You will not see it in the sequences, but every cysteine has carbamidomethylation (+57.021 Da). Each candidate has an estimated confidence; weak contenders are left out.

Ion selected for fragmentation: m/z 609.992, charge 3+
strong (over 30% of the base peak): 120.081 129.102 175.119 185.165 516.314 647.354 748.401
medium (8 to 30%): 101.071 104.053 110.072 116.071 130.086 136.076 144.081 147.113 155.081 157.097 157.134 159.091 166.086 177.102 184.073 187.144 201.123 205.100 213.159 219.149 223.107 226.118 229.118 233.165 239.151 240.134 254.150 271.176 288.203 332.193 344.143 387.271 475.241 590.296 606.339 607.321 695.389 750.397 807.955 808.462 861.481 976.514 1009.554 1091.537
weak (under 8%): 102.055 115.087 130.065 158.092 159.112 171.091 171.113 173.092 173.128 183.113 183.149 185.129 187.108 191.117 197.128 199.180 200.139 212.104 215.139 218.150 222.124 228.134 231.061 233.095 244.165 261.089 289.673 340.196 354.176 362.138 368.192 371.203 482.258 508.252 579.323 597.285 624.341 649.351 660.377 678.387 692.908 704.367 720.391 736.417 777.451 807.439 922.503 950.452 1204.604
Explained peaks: {"a1": 101.07, "Imm-E": 102.06, "Imm-M": 104.05, "b2-H2O(2+)": 120.08, "internal-GV-CO": 129.10, "internal-PG": 155.08, "internal-GV": 157.10, "y1-NH3": 158.09, "y1": 175.12, "b3-H2O(2+)": 177.10, "internal-VL-CO": 185.17, "internal-LT-CO": 187.14, "internal-LT-H2O": 197.13, "internal-LD-CO": 201.12, "internal-TM-CO": 205.10, "internal-NP": 212.10, "internal-VL": 213.16, "internal-LT": 215.14, "b4-NH3(2+)": 226.12, "internal-LD": 229.12, "internal-DD": 231.06, "internal-TM": 233.10, "b2-H2O": 239.15, "b2-NH3": 240.13, "internal-PGV": 254.15, "internal-ME": 261.09, "y2-NH3": 271.18, "y2": 288.20, "internal-KNP": 340.20, "internal-LDD": 344.14, "b3-NH3": 354.18, "internal-TME": 362.14, "internal-NPGV": 368.19, "b3": 371.20, "y3": 387.27, "b9-H2O(2+)": 475.24, "internal-PGVLD": 482.26, "b5-NH3": 508.25, "y4": 516.31, "internal-PGVLDD": 597.29, "b6-H2O": 606.34, "b6-NH3": 607.32, "b6": 624.34, "y5": 647.35, "y6": 748.40, "y7": 861.48, "b9-NH3": 950.45, "y8": 976.51, "y9": 1091.54}
Call: QKNPGVLDDLTMEVLR 99%
Molecular formula: C78H134N22O26S
Bond coverage: 11 of 15
Protein: Coatomer subunit beta (NCU04404, Q7RZ70)
Residues: 309-324
Species: Neurospora crassa
Residues whose order the peaks leave open: Q1-N3, P4-V6

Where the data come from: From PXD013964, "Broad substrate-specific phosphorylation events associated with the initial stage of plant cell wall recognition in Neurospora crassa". The biological source of the sample is Neurospora crassa. Sample details: strain: FGSC 2489; genotype: wild type; medium: Vogel's salts, pre-grown on 2% sucrose; treatment: glucomannodextrins; dose: 2 mM; time: 2 minute. For digestion, trypsin was used. Data were collected on Q Exactive.